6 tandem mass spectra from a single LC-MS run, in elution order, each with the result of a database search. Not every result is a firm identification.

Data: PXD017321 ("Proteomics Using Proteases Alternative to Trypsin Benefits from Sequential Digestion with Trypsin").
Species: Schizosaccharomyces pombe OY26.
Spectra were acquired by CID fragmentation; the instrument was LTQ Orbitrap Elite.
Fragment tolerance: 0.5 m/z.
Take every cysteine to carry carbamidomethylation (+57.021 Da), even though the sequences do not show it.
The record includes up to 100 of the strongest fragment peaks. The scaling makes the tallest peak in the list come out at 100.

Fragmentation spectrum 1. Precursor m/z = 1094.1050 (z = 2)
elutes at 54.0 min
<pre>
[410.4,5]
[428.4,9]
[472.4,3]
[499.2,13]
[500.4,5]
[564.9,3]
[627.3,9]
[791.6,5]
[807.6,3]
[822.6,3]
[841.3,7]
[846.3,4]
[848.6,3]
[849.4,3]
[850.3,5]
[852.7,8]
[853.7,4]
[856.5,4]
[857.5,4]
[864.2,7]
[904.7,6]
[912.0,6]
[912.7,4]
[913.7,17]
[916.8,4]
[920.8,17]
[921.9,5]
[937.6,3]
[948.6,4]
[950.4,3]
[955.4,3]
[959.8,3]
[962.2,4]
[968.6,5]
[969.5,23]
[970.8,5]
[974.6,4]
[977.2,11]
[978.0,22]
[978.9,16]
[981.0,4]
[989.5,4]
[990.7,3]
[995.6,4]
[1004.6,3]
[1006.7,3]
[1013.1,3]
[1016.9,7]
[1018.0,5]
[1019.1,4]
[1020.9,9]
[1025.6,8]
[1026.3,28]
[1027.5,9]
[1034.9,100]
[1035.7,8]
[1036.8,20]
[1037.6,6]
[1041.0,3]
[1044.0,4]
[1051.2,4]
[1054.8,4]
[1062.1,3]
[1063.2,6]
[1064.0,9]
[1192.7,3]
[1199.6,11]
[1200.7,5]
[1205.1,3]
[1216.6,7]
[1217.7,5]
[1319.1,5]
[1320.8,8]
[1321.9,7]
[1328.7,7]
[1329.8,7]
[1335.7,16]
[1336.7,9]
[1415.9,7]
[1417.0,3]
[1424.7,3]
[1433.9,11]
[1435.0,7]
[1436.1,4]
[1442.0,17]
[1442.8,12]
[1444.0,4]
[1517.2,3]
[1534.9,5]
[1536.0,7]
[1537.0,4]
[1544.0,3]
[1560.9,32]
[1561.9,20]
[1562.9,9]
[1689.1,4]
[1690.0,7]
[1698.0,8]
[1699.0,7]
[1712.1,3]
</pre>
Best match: DIKAAKPKPENKLTYQQ(deam)LT, probability 55%; alternatively DIKAAKPKPENKLTYQ(deam)QLT, probability 40%
Same sequence; the site is what is uncertain.
Assignments, assuming the first:
b18++	1034.9
y13	1560.9
b17++	978.0
y18++	1036.8
y13 isotope	1561.9
b16++	913.7
y11	1335.7
b5	499.2
b13	1433.9
y11 isotope	1336.7
b6	627.3
b4	428.4
b12	1320.8
b8	852.7
b15	1698.0
b12 isotope	1321.9
b15 isotope	1699.0
b13 isotope	1435.0
b13-H2O	1415.9
b14	1534.9
b4-H2O	410.4
b5 isotope	500.4
b8 isotope	853.7
y8	995.6
b13-H2O isotope	1417.0
b11	1192.7

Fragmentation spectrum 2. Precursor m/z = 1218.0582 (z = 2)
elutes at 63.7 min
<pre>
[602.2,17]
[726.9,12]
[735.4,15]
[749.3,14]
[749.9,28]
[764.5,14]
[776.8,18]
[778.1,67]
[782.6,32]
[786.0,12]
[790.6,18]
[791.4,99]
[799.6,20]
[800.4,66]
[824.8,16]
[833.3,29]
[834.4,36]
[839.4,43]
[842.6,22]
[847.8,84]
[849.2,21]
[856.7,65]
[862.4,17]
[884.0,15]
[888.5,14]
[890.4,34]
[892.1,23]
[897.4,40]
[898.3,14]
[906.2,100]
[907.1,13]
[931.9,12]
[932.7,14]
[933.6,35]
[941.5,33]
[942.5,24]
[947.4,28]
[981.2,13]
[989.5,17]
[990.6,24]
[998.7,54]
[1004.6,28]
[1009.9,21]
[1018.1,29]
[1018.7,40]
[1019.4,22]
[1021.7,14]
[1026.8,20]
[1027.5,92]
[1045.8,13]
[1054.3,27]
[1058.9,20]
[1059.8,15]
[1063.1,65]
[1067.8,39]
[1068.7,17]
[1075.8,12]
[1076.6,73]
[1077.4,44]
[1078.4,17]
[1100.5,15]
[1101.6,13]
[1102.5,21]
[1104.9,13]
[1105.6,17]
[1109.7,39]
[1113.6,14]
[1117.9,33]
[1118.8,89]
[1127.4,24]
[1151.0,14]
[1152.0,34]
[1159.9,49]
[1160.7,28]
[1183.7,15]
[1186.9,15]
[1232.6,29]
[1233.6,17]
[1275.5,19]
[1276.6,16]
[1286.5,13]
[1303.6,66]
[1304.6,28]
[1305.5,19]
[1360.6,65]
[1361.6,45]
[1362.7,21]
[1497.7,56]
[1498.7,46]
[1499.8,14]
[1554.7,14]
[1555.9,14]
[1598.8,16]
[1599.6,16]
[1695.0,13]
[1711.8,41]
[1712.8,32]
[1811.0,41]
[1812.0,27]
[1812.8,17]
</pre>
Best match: DVCARCQGGNNAGHTIVANGVTY at M+1, probability 85%; alternatively DVCARCQGGNNAGHTIVAN(deam)GVTY, probability 10%
Either deamidation, or the instrument picked a heavier isotope.
PTMs: only the fixed ones; Monoisotopic mass: 2433.0914 Da
Assignments, assuming the first:
b17++	906.2
b21++	1076.6
b12	1303.6
b13	1360.6
b14	1497.7
b19++	998.7
b14 isotope	1498.7
b13 isotope	1361.6
b16	1711.8
b17	1811.0
b7	890.4
b16 isotope	1712.8
b11	1232.6
b12 isotope	1304.6
b8	947.4
b9	1004.6
b17 isotope	1812.0
b11 isotope	1233.6
a7	862.4
b5	602.2
b15	1598.8
b15 isotope	1599.6
b10-H2O	1100.5
b12-NH3	1286.5

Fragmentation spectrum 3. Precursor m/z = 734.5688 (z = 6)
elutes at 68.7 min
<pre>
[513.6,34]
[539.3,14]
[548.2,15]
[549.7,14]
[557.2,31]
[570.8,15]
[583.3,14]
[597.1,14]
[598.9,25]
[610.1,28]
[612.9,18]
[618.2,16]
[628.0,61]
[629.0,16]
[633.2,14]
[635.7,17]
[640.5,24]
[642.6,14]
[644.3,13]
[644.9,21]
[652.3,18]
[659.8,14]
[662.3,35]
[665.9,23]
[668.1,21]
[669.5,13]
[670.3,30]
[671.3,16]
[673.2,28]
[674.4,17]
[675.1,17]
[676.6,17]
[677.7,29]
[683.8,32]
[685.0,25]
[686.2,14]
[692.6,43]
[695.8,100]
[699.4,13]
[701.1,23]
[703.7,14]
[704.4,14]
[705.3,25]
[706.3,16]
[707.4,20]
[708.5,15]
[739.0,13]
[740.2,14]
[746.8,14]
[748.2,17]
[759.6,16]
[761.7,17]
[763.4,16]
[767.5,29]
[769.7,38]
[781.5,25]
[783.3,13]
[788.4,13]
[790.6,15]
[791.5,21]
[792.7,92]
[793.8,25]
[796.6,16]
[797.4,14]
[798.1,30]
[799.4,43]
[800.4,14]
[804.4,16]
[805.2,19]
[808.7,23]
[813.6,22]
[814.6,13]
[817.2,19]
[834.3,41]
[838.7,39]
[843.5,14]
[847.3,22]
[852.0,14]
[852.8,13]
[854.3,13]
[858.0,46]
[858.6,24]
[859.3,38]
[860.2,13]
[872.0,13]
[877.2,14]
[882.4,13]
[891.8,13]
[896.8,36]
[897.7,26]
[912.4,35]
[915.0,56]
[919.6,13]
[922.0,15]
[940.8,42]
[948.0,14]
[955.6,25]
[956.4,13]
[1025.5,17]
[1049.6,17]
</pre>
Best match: DVTKHSGKKSKAAAKTAAVKYQFQIMESLGVPRTEIHKFA at M+1, probability 25%; alternatively DVTKHSGKKSKAAAKTAAVKYQ(deam)FQIMESLGVPRTEIHKFA, probability 20%; alternatively DVTKHSGKKSKAAAKTAAVKYQFQ(deam)IMESLGVPRTEIHKFA, probability 15%
Assignments, assuming the first:
b19++	940.8
b15++	769.7
b25+++	896.8
b20+++ or b13++	670.3

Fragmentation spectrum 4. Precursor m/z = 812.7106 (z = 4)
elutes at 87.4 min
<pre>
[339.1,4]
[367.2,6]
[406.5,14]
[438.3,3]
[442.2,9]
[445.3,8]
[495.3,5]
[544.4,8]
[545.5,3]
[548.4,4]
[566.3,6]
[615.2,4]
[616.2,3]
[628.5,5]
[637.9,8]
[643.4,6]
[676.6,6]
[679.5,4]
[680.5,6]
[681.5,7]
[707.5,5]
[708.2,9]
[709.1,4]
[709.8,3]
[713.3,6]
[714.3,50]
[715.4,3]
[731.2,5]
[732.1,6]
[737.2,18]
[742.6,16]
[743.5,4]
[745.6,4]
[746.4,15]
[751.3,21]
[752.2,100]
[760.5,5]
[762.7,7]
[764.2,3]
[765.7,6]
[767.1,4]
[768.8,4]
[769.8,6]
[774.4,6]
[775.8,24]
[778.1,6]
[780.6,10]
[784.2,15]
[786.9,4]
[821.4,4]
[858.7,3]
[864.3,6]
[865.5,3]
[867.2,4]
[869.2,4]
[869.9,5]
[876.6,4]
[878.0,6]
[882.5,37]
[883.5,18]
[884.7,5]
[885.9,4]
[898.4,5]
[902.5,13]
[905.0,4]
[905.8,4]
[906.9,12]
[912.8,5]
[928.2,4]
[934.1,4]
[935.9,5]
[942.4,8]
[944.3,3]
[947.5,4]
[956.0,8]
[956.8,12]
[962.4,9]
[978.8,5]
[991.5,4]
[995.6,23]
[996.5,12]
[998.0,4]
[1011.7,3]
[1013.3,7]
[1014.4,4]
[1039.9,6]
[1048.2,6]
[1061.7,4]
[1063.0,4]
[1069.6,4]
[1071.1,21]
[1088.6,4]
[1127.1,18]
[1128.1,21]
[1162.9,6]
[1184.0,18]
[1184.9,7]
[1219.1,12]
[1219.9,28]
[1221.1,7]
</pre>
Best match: DGDKTKWGGKGVLKAVGN(deam)VNNIIAPAVVKANL, probability 35%; alternatively DGDKTKWGGKGVLKAVGNVN(deam)NIIAPAVVKANL, probability 25%; alternatively DGDKTKWGGKGVLKAVGNVNN(deam)IIAPAVVKANL, probability 15%
Same sequence; the site is what is uncertain.
Assignments, assuming the first:
b22+++	752.2
y7	714.3
y9	882.5
y10	995.6
y9 isotope	883.5
b22++	1127.1
b23++	1184.0
y8++	406.5
b27+++	902.5
b19++	956.8
b18++	906.9
y10 isotope	996.5
b24++	1219.1
y5	544.4
y4	445.3
y6	643.4
y5 isotope	545.5
y7 isotope	715.4

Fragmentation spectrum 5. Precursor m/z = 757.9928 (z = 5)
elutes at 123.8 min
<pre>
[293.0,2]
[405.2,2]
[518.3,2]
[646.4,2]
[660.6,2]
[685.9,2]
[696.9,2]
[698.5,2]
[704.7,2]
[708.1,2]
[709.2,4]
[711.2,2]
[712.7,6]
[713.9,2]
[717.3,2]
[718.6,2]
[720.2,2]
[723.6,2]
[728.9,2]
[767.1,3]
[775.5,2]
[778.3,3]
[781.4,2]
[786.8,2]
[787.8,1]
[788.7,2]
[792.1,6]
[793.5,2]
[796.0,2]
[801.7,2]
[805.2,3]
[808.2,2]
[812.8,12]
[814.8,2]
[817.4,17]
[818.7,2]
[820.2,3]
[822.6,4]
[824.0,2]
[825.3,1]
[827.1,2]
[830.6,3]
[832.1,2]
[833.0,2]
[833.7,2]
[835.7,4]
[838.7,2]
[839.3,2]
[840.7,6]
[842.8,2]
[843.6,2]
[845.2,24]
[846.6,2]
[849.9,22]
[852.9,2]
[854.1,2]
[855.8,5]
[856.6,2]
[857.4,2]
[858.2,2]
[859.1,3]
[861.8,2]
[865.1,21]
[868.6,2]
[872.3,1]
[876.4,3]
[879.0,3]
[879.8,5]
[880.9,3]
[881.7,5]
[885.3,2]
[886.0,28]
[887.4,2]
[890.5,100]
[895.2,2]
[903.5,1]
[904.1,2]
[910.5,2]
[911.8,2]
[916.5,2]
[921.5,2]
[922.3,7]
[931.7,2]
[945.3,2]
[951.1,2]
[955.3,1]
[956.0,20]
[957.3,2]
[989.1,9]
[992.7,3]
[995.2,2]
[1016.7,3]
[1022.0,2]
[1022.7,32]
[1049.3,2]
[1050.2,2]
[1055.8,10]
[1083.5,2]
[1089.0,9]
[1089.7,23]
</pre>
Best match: DLYETVTVTQAVIFCNTRRKVDWLTEQLTER at M+1, probability 90%
PTMs: only the fixed ones; Monoisotopic mass: 3783.9254 Da
Assignments:
b9	1022.7
y20-H2O+++	849.9
b22-H2O+++	865.1
y23+++	956.0
y27+++	1089.0
b7	822.6
y6	775.5

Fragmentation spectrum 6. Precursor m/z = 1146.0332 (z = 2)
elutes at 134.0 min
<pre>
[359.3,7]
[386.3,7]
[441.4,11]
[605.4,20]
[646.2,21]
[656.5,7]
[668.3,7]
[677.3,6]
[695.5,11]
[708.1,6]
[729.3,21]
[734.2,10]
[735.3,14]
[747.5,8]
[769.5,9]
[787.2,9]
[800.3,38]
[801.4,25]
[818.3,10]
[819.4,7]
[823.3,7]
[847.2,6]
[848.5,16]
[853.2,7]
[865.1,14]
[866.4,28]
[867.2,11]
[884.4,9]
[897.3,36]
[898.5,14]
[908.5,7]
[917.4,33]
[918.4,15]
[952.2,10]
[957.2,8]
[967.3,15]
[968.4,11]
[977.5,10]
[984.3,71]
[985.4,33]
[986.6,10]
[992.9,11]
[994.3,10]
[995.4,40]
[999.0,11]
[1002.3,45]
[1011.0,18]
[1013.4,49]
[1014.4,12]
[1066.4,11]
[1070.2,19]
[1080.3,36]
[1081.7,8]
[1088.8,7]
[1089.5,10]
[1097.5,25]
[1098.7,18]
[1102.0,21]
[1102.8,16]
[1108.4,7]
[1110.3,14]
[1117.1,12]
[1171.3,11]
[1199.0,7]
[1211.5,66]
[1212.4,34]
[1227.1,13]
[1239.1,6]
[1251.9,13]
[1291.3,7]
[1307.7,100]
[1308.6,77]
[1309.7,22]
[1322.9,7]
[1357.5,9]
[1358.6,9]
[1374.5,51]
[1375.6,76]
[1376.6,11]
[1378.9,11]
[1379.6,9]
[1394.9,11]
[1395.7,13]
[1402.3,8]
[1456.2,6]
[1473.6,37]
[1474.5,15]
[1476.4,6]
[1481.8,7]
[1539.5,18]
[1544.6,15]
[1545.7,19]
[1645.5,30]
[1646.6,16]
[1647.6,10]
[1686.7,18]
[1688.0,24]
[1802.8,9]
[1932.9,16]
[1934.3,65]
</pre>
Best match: (+26)-DFPLFTAVYNISYEDMDPK, probability 85%
PTMs: an acetaldehyde adduct on the N-terminus; Monoisotopic mass: 2290.0504 Da
Assignments:
b11	1307.7
b11 isotope	1308.6
y8	984.3
y10	1211.5
y11	1374.5
y17++	1002.3
b7-H2O	800.3
y12	1473.6
y7	897.3
y10 isotope	1212.4
y8 isotope	985.4
b8	917.4
y14	1645.5
y9	1097.5
b7-H2O isotope	801.4
b5	646.2
b6-H2O	729.3
y5	605.4
b14	1686.7
y14 isotope	1646.6
b16	1932.9
b8 isotope	918.4
y8-NH3	967.3
y12 isotope	1474.5
y13	1544.6
y7 isotope	898.5
y8-NH3 isotope	968.4
y6	734.2
b7	818.3
y11-NH3 isotope	1358.6
y11-NH3	1357.5
b3	386.3
y14++	823.3
y3	359.3